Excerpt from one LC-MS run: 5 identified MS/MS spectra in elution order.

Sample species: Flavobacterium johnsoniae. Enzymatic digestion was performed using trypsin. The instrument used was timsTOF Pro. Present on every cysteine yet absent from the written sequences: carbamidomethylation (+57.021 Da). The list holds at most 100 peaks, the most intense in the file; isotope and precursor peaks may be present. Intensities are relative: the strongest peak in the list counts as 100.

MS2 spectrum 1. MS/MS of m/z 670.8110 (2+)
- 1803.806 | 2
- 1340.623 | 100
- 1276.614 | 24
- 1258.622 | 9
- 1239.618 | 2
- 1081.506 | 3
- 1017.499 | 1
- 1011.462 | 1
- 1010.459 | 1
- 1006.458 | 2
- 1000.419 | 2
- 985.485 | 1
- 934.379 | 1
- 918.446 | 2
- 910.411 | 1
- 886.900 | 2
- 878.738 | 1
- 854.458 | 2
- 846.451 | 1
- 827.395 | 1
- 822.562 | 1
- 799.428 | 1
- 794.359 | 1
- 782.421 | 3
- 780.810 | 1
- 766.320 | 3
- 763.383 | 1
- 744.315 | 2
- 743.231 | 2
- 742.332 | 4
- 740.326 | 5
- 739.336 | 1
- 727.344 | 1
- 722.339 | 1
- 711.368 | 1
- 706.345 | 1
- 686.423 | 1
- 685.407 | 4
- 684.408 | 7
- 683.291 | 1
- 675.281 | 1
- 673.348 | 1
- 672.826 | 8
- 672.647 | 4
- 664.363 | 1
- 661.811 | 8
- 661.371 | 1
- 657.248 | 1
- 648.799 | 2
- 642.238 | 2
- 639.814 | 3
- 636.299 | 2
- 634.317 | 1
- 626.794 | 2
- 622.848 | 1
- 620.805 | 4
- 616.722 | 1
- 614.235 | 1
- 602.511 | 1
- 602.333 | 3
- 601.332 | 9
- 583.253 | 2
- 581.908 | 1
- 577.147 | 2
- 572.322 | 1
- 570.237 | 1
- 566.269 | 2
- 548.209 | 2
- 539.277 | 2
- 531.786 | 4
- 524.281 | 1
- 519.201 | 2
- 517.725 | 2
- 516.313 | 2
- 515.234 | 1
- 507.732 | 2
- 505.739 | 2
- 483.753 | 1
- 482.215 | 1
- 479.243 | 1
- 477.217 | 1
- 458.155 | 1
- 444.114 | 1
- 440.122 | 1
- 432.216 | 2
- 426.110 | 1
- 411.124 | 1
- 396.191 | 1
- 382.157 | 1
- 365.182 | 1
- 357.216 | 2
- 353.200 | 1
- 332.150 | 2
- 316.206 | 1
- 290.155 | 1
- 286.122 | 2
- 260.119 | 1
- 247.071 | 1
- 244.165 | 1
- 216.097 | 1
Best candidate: TGTATM[Oxidation]KPDGSMK
Confidence: 85%
Other possibilities: none
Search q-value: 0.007
Observed mass: 1339.607 Da
Marked peaks: 365.182 is y3+, 1010.459 is y9+, 505.739 is y9++, 1081.506 is y10+, 432.216 is b5+, 661.811 is prec-H2O++, 1340.623 is prec+, 1011.462 is y9+ isotope

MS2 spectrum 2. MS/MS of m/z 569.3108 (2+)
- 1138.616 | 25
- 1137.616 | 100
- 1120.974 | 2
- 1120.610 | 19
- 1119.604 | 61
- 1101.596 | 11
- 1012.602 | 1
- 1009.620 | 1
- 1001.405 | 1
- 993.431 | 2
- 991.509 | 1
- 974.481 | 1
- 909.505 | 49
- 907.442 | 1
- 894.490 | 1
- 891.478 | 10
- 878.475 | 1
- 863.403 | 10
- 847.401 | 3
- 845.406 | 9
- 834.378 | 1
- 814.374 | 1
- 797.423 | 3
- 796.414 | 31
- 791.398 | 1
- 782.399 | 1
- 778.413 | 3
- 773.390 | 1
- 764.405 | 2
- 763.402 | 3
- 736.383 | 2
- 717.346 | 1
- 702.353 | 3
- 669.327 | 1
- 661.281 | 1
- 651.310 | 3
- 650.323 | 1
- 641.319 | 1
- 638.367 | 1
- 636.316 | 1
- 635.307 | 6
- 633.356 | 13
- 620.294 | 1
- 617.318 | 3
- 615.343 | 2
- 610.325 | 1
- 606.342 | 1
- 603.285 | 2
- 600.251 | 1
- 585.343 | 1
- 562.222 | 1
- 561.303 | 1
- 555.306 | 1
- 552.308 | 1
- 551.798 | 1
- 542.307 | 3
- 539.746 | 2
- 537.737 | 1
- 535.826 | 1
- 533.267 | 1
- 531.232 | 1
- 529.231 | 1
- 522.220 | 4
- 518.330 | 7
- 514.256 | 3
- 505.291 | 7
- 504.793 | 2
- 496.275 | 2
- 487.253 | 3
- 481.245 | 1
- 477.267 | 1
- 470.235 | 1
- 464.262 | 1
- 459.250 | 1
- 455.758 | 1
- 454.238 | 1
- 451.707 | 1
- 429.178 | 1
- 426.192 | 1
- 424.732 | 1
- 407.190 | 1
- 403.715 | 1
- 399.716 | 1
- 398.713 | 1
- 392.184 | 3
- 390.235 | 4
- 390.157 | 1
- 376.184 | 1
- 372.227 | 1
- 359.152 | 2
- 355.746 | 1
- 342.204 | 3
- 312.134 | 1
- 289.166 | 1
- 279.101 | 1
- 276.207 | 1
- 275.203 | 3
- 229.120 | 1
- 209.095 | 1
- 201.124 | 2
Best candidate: EVLYDKDKK
Confidence: 99%
Other possibilities: none
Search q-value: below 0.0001
Observed mass: 1136.607 Da
Marked peaks: 390.235 is y3+, 518.330 is y4+, 633.356 is y5+, 796.414 is y6+, 398.713 is y6++, 909.505 is y7+, 504.793 is y8++, 229.120 is b2+, 342.204 is b3+, 620.294 is b5+, 991.509 is b8+, 372.227 is y3-H2O+, 615.343 is y5-H2O+, 778.413 is y6-H2O+, 496.275 is y8-NH3++, 487.253 is b4-H2O+, 845.406 is b7-H2O+, 974.481 is b8-NH3+, 201.124 is a2+, 1137.616 is prec+, 392.184 is int(LYD), 407.190 is int(YDK), 522.220 is int(YDKD), 797.423 is y6+ isotope, 1138.616 is prec+ isotope

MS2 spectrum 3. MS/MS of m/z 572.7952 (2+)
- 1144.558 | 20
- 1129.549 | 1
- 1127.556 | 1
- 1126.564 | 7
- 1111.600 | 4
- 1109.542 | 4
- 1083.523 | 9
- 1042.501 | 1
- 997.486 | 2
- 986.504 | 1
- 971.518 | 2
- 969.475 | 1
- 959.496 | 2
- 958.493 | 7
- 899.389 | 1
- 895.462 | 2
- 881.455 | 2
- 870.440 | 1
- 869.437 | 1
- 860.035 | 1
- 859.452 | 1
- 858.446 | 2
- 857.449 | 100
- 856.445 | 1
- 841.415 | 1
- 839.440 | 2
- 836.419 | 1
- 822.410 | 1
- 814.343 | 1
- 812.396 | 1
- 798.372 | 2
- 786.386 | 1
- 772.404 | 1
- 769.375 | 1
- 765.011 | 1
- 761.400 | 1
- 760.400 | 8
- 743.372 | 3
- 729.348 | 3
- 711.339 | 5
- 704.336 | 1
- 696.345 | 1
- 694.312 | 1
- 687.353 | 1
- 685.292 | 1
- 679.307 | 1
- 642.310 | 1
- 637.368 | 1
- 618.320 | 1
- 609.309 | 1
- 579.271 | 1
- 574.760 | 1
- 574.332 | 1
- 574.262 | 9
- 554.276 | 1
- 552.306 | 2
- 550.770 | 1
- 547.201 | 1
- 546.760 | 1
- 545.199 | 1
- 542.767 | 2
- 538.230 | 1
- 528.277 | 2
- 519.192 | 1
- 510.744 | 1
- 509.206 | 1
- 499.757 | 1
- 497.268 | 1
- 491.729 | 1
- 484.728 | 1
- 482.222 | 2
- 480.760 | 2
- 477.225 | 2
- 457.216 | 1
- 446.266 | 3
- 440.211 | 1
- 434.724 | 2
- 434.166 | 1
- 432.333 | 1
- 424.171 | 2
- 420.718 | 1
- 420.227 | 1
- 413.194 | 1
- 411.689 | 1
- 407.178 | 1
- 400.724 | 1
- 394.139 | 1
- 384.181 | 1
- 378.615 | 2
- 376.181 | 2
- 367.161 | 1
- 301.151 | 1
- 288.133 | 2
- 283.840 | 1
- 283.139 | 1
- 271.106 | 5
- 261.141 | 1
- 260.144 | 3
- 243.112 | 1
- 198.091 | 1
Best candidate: WTPGEQNGKK
Confidence: 90%
Other possibilities: none
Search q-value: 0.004
Observed mass: 1143.576 Da
Marked peaks: 446.266 is y4+, 760.400 is y7+, 857.449 is y8+, 958.493 is y9+, 288.133 is b2+, 743.372 is y7-NH3+, 839.440 is y8-H2O+, 420.227 is y8-H2O++, 420.718 is y8-NH3++, 260.144 is a2+, 761.400 is y7+ isotope, 858.446 is y8+ isotope, 859.452 is y8+ 2nd isotope, 959.496 is y9+ isotope

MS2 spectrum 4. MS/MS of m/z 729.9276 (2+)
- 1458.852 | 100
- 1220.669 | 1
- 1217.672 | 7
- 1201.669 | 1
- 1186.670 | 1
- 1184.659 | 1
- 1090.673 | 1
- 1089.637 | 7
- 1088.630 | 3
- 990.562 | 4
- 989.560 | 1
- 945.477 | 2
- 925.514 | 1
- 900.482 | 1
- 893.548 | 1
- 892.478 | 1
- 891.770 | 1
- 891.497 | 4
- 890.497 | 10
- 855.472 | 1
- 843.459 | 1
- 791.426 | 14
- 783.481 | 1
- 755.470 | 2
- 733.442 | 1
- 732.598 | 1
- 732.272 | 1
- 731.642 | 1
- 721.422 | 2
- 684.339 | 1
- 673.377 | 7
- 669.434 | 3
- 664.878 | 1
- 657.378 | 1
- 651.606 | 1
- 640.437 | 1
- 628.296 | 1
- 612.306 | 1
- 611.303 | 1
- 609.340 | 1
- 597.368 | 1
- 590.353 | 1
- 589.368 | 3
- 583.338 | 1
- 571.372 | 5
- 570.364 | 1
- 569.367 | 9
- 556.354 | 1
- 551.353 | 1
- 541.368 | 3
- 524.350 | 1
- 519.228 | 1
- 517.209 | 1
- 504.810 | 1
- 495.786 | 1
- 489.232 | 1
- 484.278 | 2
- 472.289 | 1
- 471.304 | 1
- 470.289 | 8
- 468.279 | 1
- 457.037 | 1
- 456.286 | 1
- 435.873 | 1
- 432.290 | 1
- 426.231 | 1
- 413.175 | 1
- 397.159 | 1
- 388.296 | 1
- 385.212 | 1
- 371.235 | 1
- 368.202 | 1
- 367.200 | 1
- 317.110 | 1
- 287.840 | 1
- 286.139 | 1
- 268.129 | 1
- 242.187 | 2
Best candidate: LKEVVVSDSNLKK
Confidence: 99%
Other possibilities: none
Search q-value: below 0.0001
Observed mass: 1457.841 Da
Marked peaks: 388.296 is y3+, 589.368 is y5+, 791.426 is y7+, 890.497 is y8+, 989.560 is y9+, 1088.630 is y10+, 1217.672 is y11+, 609.340 is y11++, 242.187 is b2+, 371.235 is b3+, 569.367 is b5+, 755.470 is b7+, 1184.659 is b11+, 664.878 is y12-NH3++, 551.353 is b5-H2O+, 541.368 is a5+, 721.422 is prec-NH3++, 1458.852 is prec+, 317.110 is int(DSN), 891.497 is y8+ isotope

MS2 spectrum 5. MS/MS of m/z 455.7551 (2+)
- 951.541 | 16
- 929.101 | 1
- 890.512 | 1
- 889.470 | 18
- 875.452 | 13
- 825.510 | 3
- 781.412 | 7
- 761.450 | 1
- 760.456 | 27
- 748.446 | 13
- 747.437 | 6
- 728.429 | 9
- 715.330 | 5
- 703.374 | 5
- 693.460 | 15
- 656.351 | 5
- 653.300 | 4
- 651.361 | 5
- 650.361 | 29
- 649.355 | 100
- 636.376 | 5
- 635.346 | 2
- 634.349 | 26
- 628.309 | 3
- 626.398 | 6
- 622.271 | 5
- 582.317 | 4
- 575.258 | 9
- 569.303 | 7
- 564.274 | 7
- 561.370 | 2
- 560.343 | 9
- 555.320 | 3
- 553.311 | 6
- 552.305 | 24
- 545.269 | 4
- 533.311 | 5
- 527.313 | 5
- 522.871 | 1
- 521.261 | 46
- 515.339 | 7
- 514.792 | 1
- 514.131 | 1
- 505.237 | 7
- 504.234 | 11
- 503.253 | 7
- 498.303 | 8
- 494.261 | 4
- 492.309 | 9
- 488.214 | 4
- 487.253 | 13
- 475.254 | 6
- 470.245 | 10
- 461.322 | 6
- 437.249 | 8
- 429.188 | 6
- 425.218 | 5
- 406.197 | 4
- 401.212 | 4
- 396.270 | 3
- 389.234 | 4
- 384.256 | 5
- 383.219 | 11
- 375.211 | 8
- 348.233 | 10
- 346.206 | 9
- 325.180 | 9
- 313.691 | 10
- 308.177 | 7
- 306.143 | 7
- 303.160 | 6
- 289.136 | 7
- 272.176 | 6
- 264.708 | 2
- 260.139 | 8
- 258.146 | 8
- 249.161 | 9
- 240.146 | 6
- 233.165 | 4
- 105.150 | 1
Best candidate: YITWLSK
Confidence: 90%
Other possibilities: none
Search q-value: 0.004
Observed mass: 909.496 Da
Marked peaks: 533.311 is y4+, 634.349 is y5+, 747.437 is y6+, 564.274 is b4+, 249.161 is a2+